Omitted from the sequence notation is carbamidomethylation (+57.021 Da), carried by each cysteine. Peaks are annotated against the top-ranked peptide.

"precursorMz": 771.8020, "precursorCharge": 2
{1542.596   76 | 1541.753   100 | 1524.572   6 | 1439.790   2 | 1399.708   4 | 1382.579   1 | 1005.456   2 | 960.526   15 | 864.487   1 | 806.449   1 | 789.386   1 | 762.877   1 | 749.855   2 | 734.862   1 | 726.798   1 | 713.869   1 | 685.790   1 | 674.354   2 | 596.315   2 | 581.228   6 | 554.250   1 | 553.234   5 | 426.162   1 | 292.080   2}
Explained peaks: 674.354 is y5 | 789.386 is y6 | 1005.456 is y8 | 1382.579 is y11 | 292.080 is b2 | 1542.596 is precursor
Best candidate: CMMDTDDEVRDR
Conf.: very likely, 90%
PTMs: only the fixed ones
Formula: C57H95N19O25S3
Monoisotopic mass: 1541.5909 Da
Precursor mass error: -0.9 ppm
Intensity explained: 36%
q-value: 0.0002
Neutral mass: 1541.589 Da
Order taken from the database: M3-D4, T5-D6, E8-R12

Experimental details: The analysed material came from Mus musculus. The sample: material: sperm from caudal epididymis; time: 8 weeks old; multiplexed genotypes: Tmem232 knockout and wild type. Digestion enzyme: trypsin. Source instrument: timsTOF Pro. The software merged each recognised isotope cluster into one peak at charge 1.